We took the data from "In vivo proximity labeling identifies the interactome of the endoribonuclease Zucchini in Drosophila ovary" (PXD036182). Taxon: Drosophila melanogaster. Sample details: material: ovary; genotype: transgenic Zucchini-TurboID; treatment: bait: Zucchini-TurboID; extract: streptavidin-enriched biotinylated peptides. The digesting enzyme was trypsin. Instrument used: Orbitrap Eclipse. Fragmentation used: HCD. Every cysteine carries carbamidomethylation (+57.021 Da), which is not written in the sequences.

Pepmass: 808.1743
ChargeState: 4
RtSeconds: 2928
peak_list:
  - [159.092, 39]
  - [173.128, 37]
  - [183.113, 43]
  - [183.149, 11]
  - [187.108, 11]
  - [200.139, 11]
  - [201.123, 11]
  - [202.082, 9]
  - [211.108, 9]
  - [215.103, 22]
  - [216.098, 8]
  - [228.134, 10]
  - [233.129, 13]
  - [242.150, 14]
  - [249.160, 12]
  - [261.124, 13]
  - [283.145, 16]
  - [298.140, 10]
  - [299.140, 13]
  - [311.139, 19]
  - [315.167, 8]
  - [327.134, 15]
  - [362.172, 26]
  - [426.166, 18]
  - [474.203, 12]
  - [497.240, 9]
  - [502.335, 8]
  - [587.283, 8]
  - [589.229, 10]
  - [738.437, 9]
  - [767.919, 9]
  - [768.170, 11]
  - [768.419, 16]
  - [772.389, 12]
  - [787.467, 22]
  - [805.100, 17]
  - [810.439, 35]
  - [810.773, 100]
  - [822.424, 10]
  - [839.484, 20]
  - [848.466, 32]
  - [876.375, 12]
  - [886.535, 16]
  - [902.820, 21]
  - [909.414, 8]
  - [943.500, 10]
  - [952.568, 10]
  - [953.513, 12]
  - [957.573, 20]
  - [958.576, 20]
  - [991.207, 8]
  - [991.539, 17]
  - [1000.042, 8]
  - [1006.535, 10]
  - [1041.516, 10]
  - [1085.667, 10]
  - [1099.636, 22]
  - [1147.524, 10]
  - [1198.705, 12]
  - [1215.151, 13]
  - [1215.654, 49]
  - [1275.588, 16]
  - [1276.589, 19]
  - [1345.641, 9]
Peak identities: 502.335 y4, 787.467 y7 +GVE, 886.535 y8 +V, 957.573 y9 +A, 1085.667 y10 +K, 1215.151 y23^2, 810.439 y23^3, 215.103 b2 +VD, 362.172 b3 +F, 187.108 a2, 810.773 y23^3 13C, 958.576 y9 13C
Ranked matches:
1. VDFYYLPGSSPCRSVIMTAKAVGVELNKK, highly likely, 90%
Modified residues: only the fixed ones | Chemical formula: C145H233N37O42S2 | Monoisotopic mass: 3228.6675 Da | Bonds covered: 8 of 28 | From protein: Glutathione S-transferase D1 (GstD1, P20432) | Position in protein: 2-30 | Residues the ladder does not order: V1-D2, Y4-L6, P7-A19, G23-E25, L26-K29